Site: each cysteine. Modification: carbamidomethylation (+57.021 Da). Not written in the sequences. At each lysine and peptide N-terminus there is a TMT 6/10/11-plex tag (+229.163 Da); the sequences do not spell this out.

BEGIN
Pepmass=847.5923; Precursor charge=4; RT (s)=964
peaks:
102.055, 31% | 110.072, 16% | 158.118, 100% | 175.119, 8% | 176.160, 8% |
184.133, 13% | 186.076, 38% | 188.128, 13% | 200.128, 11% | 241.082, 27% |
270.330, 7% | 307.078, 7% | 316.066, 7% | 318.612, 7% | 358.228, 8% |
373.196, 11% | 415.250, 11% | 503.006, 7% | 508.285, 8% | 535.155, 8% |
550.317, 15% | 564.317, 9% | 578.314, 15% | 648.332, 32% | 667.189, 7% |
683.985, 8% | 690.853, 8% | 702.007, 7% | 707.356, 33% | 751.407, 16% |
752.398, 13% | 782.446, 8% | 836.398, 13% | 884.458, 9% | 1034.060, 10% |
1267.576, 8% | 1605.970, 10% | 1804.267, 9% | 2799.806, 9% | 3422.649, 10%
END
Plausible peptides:
  QGYEEEEDDDDDDGDDDSTEHVHQAHR - highly likely, 90%
Molecular formula: C131[13C]4H192N39[15N]O63; Precursor error: +7.3 ppm; Matched intensity: 32%; Backbone bonds with an ion: 8 of 26; Protein match: Histidine-rich calcium-binding protein (Hrc, Q9WVE4); Position in protein: 337-363; Protein's organism: Mus musculus; Observed mass: 3386.340 Da; Order taken from the database: E6-E20, H21-V22, H23-H26
Ions assigned: 102.055 (Imm-E); 110.072 (Imm-H); 175.119 (y1); 358.228 (b1); 415.250 (b2); 550.317 (a3); 578.314 (b3); 648.332 (y5); 707.356 (b4); 836.398 (b5); 884.458 (y7)

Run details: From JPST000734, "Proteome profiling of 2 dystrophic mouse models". Organism of origin: Mus musculus. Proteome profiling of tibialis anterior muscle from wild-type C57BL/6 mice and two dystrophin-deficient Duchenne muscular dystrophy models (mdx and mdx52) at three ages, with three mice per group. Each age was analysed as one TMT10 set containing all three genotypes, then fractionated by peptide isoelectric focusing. Conditions of this sample: strain: C57BL/6 background; material: tibialis anterior muscle; health: mixed: healthy and Duchenne muscular dystrophy models; time: 80 weeks of age; multiplexed genotypes: wild type, mdx, mdx52 (3 mice each); fraction: IEF fraction 15. Protease used: trypsin. The instrument was Q Exactive, and the fragmentation method was HCD.